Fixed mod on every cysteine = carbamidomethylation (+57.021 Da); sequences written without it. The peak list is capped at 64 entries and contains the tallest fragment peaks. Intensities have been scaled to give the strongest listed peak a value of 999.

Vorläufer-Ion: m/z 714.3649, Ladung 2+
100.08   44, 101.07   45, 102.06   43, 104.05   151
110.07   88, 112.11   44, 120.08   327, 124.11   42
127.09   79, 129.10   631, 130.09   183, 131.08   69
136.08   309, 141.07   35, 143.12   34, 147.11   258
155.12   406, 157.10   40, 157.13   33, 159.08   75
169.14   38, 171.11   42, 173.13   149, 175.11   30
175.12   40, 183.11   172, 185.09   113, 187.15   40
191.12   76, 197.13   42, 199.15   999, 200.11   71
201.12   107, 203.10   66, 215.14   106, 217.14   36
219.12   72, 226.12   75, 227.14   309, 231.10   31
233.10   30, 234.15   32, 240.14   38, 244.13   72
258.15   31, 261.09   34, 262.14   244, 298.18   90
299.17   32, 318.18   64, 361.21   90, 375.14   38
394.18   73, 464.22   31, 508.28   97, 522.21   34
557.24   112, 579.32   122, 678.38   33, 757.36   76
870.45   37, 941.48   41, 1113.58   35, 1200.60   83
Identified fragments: no assignments
Proposed peptide: no peptide assigned
Precursor neutral mass: 1426.715 Da

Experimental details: Biological source: Borreliella burgdorferi. Recorded for this sample: strain: B31; time: stationary phase; method: Q Exactive.